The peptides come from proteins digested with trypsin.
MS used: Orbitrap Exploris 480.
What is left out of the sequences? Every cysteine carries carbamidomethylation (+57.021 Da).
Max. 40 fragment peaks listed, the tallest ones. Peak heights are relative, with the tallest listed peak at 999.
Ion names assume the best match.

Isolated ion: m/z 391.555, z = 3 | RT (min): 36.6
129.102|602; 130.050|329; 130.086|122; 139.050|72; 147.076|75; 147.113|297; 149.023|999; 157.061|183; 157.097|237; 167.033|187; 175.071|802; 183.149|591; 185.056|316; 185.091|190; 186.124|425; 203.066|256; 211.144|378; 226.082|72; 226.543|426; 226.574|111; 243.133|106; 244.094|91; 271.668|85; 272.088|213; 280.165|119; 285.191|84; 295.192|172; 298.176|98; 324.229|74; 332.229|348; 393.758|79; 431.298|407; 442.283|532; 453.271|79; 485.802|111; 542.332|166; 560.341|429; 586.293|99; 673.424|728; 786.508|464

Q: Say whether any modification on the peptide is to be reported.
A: No, there is none to report.

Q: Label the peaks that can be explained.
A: [(129.102, "y1-H2O"), (130.086, "y1-NH3"), (147.113, "y1"), (157.097, "int VG"), (175.071, "a2"), (183.149, "int PL-CO"), (185.056, "b2-H2O"), (185.091, "int SP"), (186.124, "int GK"), (203.066, "b2"), (211.144, "int PL"), (243.133, "int LE"), (271.668, "y5-H2O 2+"), (272.088, "b3-H2O"), (280.165, "int SPL-H2O"), (285.191, "int VGK"), (295.192, "y8 3+"), (298.176, "int SPL"), (324.229, "int PLL"), (332.229, "y3"), (393.758, "y7 2+"), (431.298, "y4"), (442.283, "y8 2+"), (453.271, "int PLLE"), (485.802, "y9 2+"), (542.332, "y5-H2O"), (560.341, "y5"), (673.424, "y6"), (786.508, "y7")]

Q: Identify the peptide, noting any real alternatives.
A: DSSPLLEVGKK
Confidence: 99%